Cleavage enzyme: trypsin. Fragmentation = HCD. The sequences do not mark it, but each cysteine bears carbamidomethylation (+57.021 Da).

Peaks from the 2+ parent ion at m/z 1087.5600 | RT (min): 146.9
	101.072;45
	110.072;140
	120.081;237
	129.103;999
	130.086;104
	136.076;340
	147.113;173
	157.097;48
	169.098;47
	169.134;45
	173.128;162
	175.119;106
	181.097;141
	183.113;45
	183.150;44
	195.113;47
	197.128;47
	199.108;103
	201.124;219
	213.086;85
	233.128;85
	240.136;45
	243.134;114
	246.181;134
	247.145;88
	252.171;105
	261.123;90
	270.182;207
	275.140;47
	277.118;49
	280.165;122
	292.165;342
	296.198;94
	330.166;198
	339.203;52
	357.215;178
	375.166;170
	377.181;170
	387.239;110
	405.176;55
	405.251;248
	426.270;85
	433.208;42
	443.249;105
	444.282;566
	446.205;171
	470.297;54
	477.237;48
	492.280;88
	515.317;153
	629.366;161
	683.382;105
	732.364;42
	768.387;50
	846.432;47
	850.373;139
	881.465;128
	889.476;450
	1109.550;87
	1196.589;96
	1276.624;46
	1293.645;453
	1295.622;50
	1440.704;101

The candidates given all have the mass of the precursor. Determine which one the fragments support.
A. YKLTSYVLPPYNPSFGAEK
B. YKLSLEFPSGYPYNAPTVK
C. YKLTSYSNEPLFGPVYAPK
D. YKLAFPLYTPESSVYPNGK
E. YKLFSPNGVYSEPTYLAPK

Choice B (YKLSLEFPSGYPYNAPTVK).

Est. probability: 99%
Fragment matches: 120.081 is immonium F; 129.103 is y1-H2O; 130.086 is y1-NH3; 136.076 is immonium Y; 147.113 is y1; 169.098 is internal AP; 173.128 is internal LS-CO; 181.097 is internal PT-H2O; 183.113 is internal LS-H2O; 199.108 is internal PT; 201.124 is internal LS; 233.128 is internal YP-CO; 243.134 is internal LE; 246.181 is y2; 261.123 is internal YP; 275.140 is b2-NH3; 277.118 is internal EF; 292.165 is b2; 330.166 is internal SLE; 375.166 is internal PYN; 387.239 is b3-H2O; 405.176 is internal PSGY; 405.251 is b3; 426.270 is y4-H2O; 443.249 is internal LSLE; 444.282 is y4; 446.205 is internal PYNA; 492.280 is b4; 515.317 is y5; 629.366 is y6; 881.465 is b7; 889.476 is y8; 1109.550 is y10; 1196.589 is y11; 1276.624 is y12-NH3; 1293.645 is y12; 1440.704 is y13